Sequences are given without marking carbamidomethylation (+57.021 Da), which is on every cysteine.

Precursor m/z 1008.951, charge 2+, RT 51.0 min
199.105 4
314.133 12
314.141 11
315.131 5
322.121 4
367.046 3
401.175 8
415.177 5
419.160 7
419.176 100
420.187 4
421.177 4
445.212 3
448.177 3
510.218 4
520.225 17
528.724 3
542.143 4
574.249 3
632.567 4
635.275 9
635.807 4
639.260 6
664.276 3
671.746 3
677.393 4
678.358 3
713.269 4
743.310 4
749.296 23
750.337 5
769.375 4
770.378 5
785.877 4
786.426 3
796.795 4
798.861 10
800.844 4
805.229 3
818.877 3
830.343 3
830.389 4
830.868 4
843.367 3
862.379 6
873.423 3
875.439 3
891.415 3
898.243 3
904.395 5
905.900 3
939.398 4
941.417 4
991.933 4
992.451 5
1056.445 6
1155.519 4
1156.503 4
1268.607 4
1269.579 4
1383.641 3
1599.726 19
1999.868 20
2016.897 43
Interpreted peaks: 419.176 y(4) | 749.296 y(7) | 520.225 y(5) | 314.133 int(PES) | 1056.445 b(10) | 639.260 b(6) | 862.379 y(8) | 904.395 b(17)-17^2 | 322.121 y(3) | 941.417 b(9) | 1155.519 b(11) | 1268.607 b(12) | 510.218 b(5) | 199.105 int(TP) | 1383.641 b(13) | 528.724 b(10)^2
Best candidate: SSAYTESSKDVIDNTPESS
Estimated confidence: secure
Mods: none
Calculated mass: 2015.8807 Da
Matched intensity: 43%
Bond coverage: 10 of 18
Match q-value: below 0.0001
Species: Schizosaccharomyces pombe
Stretches of unproven order: S1-T5, S7-K9, E17-S19

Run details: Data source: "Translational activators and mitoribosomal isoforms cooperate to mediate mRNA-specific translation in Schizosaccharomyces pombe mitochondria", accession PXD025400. The analysed material came from Schizosaccharomyces pombe 927. Anti-cMyc immunoprecipitation from mitochondria (Mg2+), short SDS-PAGE migration, Coomassie staining, in-gel trypsin digestion; nanoElute C18 Aurora column 100 min gradient, timsTOF Pro PASEF DDA, m/z 100-1700. Recorded for this sample: material: mitochondria; extract: anti-cMyc immunoprecipitate. Digestion: trypsin. Instrument used: timsTOF Pro.